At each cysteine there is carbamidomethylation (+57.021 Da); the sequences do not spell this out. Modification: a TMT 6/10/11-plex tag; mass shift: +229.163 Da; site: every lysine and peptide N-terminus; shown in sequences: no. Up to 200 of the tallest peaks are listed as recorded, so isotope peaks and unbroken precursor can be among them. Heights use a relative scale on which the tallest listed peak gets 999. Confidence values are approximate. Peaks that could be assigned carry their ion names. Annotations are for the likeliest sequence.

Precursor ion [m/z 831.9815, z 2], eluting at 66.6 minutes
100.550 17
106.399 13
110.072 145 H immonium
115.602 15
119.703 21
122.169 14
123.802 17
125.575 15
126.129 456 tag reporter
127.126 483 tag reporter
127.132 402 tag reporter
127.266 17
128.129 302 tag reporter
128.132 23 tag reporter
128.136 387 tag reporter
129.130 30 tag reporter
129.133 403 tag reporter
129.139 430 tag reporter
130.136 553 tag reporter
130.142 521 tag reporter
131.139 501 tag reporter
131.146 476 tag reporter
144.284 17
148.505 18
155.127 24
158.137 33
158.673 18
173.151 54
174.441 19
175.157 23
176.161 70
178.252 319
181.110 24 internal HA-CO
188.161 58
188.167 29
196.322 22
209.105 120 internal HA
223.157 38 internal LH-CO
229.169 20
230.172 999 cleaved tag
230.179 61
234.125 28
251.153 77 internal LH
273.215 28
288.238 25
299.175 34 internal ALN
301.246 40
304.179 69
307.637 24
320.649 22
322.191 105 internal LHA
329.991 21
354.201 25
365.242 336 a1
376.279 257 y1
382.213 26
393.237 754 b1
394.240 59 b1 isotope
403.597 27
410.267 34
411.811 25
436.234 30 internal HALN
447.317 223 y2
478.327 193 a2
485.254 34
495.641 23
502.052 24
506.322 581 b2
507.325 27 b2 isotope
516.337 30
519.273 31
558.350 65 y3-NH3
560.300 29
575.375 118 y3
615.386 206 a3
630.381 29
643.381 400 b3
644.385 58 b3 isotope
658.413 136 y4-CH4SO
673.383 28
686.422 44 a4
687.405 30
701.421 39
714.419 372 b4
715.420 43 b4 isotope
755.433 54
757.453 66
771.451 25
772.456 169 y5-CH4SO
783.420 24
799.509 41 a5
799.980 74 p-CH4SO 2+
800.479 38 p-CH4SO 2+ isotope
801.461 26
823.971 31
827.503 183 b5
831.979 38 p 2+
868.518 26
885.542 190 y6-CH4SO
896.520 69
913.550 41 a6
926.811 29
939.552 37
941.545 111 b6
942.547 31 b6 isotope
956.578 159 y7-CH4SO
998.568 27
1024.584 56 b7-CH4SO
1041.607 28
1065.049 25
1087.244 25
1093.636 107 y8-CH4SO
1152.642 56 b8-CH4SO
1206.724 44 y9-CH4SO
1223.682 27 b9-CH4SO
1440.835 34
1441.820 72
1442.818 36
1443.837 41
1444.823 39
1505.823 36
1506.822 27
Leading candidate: YLHALNM[Oxidation]QAK (very high)
Modifications: oxidation on M7
Monoisotopic mass: 1661.9329 Da
Precursor mass error: +9.3 ppm
Backbone bonds with an ion: 9 of 9
From protein: Hydrogen:quinone oxidoreductase (Dhaf_2742, B8FWF6)
Species: Desulfitobacterium hafniense
Observed mass: 1661.948 Da
Peptide ends: one end was not made by the enzyme

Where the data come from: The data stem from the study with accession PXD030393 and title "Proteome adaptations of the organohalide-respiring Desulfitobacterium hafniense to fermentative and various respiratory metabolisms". The sample was prepared from Desulfitobacterium hafniense DCB-2. Recorded for this sample: strain: DCB-2; material: cells; extract: OFF-Gel peptide fraction; fraction: 12. The protease used was trypsin. Fragmentation by HCD; spectra measured on Orbitrap Fusion Lumos.